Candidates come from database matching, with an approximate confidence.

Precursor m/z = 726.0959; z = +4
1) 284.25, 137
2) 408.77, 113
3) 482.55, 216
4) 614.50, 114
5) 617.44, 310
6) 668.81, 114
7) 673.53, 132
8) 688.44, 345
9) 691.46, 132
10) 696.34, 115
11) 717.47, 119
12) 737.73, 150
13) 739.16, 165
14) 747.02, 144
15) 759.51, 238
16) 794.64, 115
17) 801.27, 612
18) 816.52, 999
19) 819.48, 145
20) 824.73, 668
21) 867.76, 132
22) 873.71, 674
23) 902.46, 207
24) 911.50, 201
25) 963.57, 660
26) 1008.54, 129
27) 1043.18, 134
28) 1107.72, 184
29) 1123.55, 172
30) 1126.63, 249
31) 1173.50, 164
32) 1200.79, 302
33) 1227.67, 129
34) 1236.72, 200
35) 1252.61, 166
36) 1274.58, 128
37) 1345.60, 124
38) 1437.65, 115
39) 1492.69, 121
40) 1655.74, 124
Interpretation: GIIFAGEESSRPDDEATYFGAAGDAAKR (high)
Calculated monoisotopic mass: 2900.3577 Da | Precursor error: -1.1 ppm | Matched intensity: 62% | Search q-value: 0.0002 | Neutral mass: 2900.354 Da | Residues the ladder does not order: G1-I2, G6-E8, S9-D14, E15-A16, G23-R28
Matched peaks: 617.44: y6, 759.51: y8, 816.52: y9, 408.77: y9²⁺, 963.57: y10, 482.55: y10²⁺, 1126.63: y11, 1227.67: y12, 614.50: y12²⁺, 1043.18: y20²⁺, 1200.79: y23²⁺, 824.73: y24³⁺, 873.71: y25³⁺, 911.50: y26³⁺, 284.25: b3, 737.73: b14²⁺, 688.44: y7 or b7, 1107.72: y21²⁺ or b21²⁺

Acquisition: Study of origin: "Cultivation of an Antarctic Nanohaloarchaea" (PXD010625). Experimental condition: run type: fraction series; organism: Candidatus Nanohaloarchaeum antarcticus with Halorubrum lacusprofundi (enrichment co-culture); material: cells (whole cell protein extract); extract: SDS-PAGE gel slice, in-gel trypsin digest; fraction: gel slice below 52 kDa. Protein digestion was performed with trypsin. These spectra were measured on Orbitrap Fusion Lumos. Fragments were measured at unit resolution, so match them within 0.5 m/z.